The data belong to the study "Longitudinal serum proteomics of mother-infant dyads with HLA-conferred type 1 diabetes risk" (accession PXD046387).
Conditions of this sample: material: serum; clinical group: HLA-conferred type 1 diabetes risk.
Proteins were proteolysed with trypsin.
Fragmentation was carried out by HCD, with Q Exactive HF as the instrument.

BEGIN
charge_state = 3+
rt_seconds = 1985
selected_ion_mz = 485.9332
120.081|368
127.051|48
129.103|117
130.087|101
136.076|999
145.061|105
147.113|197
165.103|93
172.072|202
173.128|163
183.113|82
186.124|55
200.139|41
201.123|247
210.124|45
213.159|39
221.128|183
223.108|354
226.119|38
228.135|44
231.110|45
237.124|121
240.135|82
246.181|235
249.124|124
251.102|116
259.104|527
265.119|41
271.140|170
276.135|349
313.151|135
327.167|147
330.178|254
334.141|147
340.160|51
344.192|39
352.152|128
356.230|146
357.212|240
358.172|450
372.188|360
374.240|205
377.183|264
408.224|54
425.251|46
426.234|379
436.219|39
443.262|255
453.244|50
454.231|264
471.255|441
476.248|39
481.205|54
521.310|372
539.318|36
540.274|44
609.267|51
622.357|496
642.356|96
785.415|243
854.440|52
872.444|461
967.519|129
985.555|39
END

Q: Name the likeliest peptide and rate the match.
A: LSGNVLSYTFQVK (prob. 0.99)

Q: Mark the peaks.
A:
| m/z | ion |
|---|---|
| 136.076 | imm Y |
| 259.104 | internal SGN |
| 622.357 | y5+ |
| 872.444 | y7+ |
| 358.172 | internal SGNV |
| 471.255 | b5+ |
| 521.310 | y4+ |
| 120.081 | imm F |
| 372.188 | b4+ |
| 223.108 | internal SY-CO |
| 276.135 | internal FQ |
| 377.183 | internal TFQ |
| 454.231 | b5-NH3+ |
| 443.262 | a5+ |
| 201.123 | b2+ |
| 785.415 | y6+ |
| 357.212 | y3-NH3+ |
| 246.181 | y2+ |
| 374.240 | y3+ |
| 172.072 | internal GN |
| 147.113 | y1+ |
| 221.128 | internal TF-CO |
| 271.140 | internal GNV |
| 173.128 | a2+ |
| 334.141 | internal SYT-H2O |
| 356.230 | y3-H2O+ |
| 967.519 | y8-H2O+ |
| 352.152 | internal SYT |
| 249.124 | internal TF |
| 237.124 | internal YT-CO |
| 129.103 | y1-H2O+ |
| 251.102 | internal SY |
| 145.061 | internal SG |
| 130.087 | y1-NH3+ |
| 240.135 | b3-H2O+ |
| 183.113 | b2-H2O+ |
| 854.440 | y7-H2O+ |
| 453.244 | b5-H2O+ |
| 127.051 | internal SG-H2O |
| 228.135 | internal QV |
| 265.119 | internal YT |
| 200.139 | internal QV-CO |
| 344.192 | a4+ |
| 213.159 | internal VL |
| 476.248 | internal TFQV |

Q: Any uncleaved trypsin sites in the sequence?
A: No, none.